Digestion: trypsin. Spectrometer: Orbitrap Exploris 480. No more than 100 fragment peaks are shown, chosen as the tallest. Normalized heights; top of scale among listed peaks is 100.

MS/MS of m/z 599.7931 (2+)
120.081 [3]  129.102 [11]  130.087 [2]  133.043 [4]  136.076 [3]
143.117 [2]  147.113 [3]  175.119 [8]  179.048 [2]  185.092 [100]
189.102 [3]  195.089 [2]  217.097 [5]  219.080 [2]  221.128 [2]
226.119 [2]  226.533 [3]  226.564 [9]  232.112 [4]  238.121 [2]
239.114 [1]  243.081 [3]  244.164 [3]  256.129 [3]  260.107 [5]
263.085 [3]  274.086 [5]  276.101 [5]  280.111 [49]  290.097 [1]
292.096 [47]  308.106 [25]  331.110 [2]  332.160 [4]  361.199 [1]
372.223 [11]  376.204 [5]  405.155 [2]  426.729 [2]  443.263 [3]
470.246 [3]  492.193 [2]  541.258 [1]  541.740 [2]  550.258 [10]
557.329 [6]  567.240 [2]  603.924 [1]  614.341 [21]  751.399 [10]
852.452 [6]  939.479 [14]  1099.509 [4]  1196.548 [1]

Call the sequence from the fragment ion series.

A neutral mass of 1197.572 Da follows from the precursor at m/z 599.7931 with charge 2+.

y ladder from the C-terminus, baseline water + proton = 19.018:
y1 175.119: +156.101 = R
y2 361.199: +186.080 = W
y? 614.341: +253.142 = a mass that would fit P + R
y? 751.399: +137.058 = H
y? 852.452: +101.053 = T
y? 939.479: +87.027 = S
y? 1099.509: +160.030 = C(+57.02)
Subtract the last y ion from the whole peptide (MH+): 99.07 = V

Reading, N- to C-terminus: VC[Carbamidomethyl]STH<gap 253.142>WR (unresolved stretches are given as masses).

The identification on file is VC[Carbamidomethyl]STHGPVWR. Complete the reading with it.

253.142 = GPV (calculated 253.143)
The peptide's calculated mass is 1197.571 Da.

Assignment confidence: confident, 99%
Ions assigned:
| m/z | ion |
|---|---|
| 175.12 | y1 |
| 361.20 | y2 |
| 614.34 | y5 |
| 751.40 | y6 |
| 376.20 | y6(2+) |
| 852.45 | y7 |
| 426.73 | y7(2+) |
| 939.48 | y8 |
| 470.25 | y8(2+) |
| 1099.51 | y9 |
| 550.26 | y9(2+) |
| 260.11 | b2 |
| 541.26 | y9-H2O(2+) |
| 541.74 | y9-NH3(2+) |
| 567.24 | b5-H2O |
| 232.11 | a2 |
| 133.04 | immonium C(cam) |